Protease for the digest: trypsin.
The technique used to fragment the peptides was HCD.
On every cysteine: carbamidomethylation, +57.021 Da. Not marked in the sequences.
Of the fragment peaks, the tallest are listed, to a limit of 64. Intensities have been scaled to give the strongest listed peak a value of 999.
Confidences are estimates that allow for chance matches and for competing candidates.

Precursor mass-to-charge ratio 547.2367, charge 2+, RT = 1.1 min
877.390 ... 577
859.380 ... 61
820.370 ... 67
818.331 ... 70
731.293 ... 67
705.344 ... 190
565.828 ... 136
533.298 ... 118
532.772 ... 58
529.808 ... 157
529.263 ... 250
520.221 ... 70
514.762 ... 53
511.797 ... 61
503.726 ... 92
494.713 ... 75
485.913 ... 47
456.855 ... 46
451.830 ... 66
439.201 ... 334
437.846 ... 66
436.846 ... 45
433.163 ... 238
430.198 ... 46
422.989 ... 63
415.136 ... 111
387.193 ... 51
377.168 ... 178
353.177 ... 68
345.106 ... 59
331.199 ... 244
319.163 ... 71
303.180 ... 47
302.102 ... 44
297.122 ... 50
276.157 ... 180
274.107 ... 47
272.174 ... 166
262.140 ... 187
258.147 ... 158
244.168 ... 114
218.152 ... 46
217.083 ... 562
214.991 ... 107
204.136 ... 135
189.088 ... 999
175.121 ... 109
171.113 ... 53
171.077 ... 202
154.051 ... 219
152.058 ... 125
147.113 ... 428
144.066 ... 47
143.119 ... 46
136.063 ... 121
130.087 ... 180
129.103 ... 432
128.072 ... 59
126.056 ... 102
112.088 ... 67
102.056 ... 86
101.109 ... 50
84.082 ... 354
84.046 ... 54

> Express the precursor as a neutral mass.
(m/z − 1.00728) × 2 = 1092.459 Da.

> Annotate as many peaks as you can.
147.113 [y1+ +K], 276.157 [y2+ +E], 533.298 [y4+ +KE], 705.344 [y6+ +GD], 353.177 [y6++], 820.370 [y7+ +D], 877.390 [y8+ +G], 439.201 [y8++], 503.726 [y9++ +E], 217.083 [b2+ +SE], 274.107 [b3+ +G], 818.331 [b8+], 129.103 [y1-H2O+], 130.087 [y1-NH3+], 258.147 [y2-H2O+], 387.193 [y3-H2O+], 859.380 [y8-H2O+], 430.198 [y8-H2O++], 494.713 [y9-H2O++], 189.088 [a2+], 302.102 [int EGD], 345.106 [int GDGD], 84.046 [immonium E-H2O], 84.082 [immonium K-NH3], 101.109 [immonium K], 102.056 [immonium E]

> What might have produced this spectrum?
SEGDGDKEEK
Confidence: 99%

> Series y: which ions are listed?
y1, y2, y4, y6, y7, y8 and y9.

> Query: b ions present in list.
b2, b3 and b8.

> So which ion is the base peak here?
Identity of m/z 189.088: a2+ - the first 2 residues (SE), charge 1+, minus CO.

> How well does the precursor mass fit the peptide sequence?
+1.6 ppm, based on a calculated m/z of 547.2358.